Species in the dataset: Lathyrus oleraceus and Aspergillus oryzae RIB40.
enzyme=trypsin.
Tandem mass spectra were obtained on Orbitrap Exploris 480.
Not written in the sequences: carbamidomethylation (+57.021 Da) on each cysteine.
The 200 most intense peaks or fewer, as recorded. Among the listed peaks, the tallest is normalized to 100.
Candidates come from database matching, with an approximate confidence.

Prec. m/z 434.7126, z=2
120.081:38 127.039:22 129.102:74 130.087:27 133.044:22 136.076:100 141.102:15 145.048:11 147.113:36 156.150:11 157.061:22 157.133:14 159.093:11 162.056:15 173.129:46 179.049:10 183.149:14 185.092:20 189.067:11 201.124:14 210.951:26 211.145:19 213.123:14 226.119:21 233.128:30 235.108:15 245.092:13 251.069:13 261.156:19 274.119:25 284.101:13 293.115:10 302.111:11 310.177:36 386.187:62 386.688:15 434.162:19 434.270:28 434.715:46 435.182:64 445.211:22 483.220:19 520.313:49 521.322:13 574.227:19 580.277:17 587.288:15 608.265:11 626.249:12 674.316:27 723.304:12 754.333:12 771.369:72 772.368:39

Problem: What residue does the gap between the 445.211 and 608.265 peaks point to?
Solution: Taking the difference yields 163.054, in agreement with tyrosine (Y), residue mass 163.063.

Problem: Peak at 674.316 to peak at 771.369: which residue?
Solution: The observed gap, 97.053, agrees with the residue mass of proline (P), 97.053.

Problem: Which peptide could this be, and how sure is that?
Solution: PPSYYNK
Assignment confidence: confident

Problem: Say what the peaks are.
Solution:
147.113 → y1
261.156 → y2
587.288 → y4
674.316 → y5
771.369 → y6
386.187 → y6²⁺
445.211 → b4
608.265 → b5
129.102 → y1-H2O
130.087 → y1-NH3
754.333 → y6-NH3
580.277 → a5
434.715 → precursor²⁺
136.076 → imm Y
386.688 → y6²⁺+i
772.368 → y6+i

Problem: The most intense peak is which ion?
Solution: The signal at m/z 136.076 corresponds to imm Y, namely the immonium ion of tyrosine.

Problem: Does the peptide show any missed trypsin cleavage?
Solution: No.

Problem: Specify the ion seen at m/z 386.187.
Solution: m/z 386.187 is y6²⁺: the last 6 residues (PSYYNK), charge 2+.